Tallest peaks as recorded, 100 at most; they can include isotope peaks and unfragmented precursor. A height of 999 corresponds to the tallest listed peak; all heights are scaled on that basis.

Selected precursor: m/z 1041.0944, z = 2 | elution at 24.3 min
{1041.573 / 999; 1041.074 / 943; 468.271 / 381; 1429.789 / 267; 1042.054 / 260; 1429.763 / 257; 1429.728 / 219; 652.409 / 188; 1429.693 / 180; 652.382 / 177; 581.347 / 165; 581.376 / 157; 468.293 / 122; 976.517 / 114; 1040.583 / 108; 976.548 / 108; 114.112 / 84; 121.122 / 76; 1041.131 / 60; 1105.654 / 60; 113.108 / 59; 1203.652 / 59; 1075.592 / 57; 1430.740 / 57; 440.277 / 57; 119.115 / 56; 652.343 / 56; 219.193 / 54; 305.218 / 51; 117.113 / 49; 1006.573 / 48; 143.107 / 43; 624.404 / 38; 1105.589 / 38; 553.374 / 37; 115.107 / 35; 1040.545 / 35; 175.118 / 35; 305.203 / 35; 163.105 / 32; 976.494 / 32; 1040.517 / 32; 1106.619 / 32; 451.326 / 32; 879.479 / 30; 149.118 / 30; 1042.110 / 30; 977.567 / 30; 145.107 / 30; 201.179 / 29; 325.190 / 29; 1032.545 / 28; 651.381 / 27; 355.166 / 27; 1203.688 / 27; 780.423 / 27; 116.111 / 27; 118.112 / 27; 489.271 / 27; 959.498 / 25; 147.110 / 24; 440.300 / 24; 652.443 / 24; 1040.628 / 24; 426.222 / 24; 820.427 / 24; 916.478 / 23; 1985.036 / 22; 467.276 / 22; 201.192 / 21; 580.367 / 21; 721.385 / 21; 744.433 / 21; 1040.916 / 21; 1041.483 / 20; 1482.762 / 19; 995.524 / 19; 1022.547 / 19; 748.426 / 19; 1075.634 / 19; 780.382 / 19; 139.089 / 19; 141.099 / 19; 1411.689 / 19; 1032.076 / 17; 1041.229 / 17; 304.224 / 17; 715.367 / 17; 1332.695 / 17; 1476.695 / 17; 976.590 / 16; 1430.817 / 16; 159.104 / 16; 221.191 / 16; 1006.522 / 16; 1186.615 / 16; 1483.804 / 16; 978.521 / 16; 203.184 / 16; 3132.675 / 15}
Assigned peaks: y1 175.118; y5 489.271; y6 652.343; y7 780.382; y8 879.479; y9 976.517; y10 1075.592; y11 1203.652; y12 1332.695; y13 1429.728; y13^2 715.367; b1 468.271; b2 581.347; b3 652.409; b10 1429.789; y9-NH3 959.498; y11-NH3 1186.615; y14-H2O 1482.762; a1 440.277; a2 553.374; a3 624.404; prec-H2O^2 1032.076; prec-NH3^2 1032.545; tag reporter 113.108; tag reporter 114.112; tag reporter 115.107; tag reporter 116.111; tag reporter 117.113; tag reporter 118.112; tag reporter 119.115; tag reporter 121.122; y13+i 1430.740
Sequence: [+304.2054]-YIAPEQVPVQYGGLSR
Probability correct: 0.99
Theoretical neutral mass: 2080.1260 Da | Explained intensity: 33% | Backbone bonds with an ion: 12 of 15 | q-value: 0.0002 | Precursor neutral mass: 2080.174 Da | Residues whose order the peaks leave open: G12-S15

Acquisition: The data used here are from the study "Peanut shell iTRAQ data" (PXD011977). The sample was obtained from Arachis hypogaea. Recorded for this sample: run type: fraction series; material: shell; extract: high-pH reversed-phase peptide fraction; itraq channels: mixed treatment conditions. Proteins were digested with trypsin. For these measurements the instrument was TripleTOF 5600.